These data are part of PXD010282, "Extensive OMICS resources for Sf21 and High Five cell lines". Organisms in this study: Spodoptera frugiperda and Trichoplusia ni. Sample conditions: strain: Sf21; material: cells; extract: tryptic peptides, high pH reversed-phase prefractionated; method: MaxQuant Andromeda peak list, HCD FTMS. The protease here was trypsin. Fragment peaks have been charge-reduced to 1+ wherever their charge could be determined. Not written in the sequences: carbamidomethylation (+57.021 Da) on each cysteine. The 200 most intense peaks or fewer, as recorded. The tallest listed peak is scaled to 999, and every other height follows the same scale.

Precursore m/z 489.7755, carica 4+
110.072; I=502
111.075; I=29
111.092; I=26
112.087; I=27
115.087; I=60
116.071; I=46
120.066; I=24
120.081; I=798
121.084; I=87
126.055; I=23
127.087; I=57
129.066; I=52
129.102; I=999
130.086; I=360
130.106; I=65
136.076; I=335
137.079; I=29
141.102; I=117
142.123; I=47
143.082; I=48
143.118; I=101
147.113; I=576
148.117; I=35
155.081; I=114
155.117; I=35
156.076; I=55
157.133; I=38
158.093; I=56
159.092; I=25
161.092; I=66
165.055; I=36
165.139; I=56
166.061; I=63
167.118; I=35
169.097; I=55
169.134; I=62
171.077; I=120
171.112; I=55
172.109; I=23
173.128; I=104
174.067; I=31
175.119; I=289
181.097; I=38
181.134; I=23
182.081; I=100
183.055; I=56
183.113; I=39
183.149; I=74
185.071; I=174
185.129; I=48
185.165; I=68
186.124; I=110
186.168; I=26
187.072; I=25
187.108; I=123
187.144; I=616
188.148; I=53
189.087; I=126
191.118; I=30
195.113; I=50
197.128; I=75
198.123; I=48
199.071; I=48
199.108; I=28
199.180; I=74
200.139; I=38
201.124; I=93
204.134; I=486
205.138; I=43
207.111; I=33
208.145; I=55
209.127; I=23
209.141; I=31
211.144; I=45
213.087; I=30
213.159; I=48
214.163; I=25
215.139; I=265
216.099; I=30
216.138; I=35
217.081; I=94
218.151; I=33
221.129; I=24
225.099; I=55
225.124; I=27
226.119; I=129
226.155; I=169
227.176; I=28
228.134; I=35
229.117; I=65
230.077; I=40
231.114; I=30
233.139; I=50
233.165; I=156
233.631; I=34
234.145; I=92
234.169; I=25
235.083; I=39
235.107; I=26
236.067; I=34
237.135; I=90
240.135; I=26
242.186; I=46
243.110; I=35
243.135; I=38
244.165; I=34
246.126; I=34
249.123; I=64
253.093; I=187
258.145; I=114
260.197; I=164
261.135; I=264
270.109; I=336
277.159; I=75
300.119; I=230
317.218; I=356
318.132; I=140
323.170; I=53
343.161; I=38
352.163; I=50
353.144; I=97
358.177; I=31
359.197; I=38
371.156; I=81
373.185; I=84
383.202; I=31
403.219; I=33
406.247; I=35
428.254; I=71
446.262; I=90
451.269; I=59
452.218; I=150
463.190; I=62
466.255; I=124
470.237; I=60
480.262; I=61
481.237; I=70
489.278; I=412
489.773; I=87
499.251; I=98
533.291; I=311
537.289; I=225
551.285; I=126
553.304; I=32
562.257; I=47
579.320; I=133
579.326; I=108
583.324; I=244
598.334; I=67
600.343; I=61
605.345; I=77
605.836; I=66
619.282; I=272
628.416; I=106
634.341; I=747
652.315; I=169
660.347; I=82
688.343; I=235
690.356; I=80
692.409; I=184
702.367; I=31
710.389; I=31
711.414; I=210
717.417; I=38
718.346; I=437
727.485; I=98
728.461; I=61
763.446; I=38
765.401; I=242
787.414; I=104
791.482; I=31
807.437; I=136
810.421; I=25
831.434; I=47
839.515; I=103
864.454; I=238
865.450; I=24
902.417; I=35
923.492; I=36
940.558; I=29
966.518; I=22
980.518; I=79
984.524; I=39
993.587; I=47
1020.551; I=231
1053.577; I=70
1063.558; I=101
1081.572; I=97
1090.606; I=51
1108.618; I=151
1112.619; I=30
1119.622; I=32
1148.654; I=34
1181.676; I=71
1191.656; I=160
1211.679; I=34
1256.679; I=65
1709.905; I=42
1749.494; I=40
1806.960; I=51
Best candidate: KPPQFLKPGDTITSEIGK [confident]
Modifications: none
Calculated monoisotopic mass: 1955.0728 Da
Bond coverage: 13 of 17
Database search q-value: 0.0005
Order not shown by the fragments: K1-P2, P3-Q4, P8-G9, T11-I12
Fragment annotation:
mz,ion
147.113,y1
204.134,y2
317.218,y3
446.262,y4
533.291,y5
634.341,y6
226.155,b2
451.269,b4
598.334,b5
711.414,b6
839.515,b7
993.587,b9
1108.618,b10
129.102,y1-H2O
130.086,y1-NH3
186.124,y2-H2O
187.108,y2-NH3
428.254,y4-H2O
258.145,y5-H2O++
208.145,b2-H2O
209.127,b2-NH3
1090.606,b10-H2O
1191.656,b11-H2O
489.773,parent++++
270.109,PGD internal
300.119,TSE-H2O internal
318.132,TSE internal
323.170,PPQ internal
371.156,PGDT internal
373.185,PQF internal
403.219,TITS internal
470.237,PPQF internal
583.324,PPQFL internal
120.081,immonium F
121.084,immonium F iso1
130.106,y1-H2O iso1
148.117,y1 iso1
205.138,y2 iso1